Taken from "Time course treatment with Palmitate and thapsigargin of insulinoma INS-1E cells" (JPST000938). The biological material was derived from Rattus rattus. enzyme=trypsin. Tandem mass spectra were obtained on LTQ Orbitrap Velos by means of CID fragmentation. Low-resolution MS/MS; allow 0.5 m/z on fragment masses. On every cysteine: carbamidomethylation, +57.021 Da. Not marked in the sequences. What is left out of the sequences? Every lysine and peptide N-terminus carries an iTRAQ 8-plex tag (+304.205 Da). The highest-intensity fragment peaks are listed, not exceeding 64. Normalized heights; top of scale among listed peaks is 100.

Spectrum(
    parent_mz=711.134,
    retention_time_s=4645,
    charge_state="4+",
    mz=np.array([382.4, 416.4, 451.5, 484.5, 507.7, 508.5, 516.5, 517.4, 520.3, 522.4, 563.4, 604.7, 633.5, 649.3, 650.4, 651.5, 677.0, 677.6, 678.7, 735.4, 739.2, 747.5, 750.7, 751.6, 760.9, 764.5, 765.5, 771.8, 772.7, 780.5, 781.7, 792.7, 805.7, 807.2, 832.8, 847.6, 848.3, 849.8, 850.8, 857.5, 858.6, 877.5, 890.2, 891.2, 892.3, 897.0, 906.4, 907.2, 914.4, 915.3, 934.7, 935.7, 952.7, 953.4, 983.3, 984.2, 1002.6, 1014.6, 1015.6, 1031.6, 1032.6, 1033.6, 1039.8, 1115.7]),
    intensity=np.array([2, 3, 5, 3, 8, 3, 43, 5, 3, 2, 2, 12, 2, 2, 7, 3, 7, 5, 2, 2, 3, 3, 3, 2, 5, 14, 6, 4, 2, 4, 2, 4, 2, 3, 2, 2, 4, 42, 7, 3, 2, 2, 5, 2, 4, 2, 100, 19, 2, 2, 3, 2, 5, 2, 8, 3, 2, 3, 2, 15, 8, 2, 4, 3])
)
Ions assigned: 416.4 -> y(3) | 516.5 -> y(9)++ | 563.4 -> y(4) | 650.4 -> y(5) | 651.5 -> y(5) isotope | 764.5 -> y(6) | 765.5 -> y(6) isotope | 849.8 -> b(13)++ | 877.5 -> y(7) | 906.4 -> b(14)++ | 934.7 -> y(8) | 935.7 -> y(8) isotope | 983.3 -> b(16)++ | 1031.6 -> y(9) | 1032.6 -> y(9) isotope | 1039.8 -> b(17)++
Sequence: VDSILLTHIGDDNLPGINSM[Oxidation]LQR [confident, 99%]
Modifications: oxidation on M20
Cleavages seen: 8 of 22
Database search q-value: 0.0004
Source protein: Microtubule-associated protein 1B (Map1b, P15205)
Protein positions: 304-326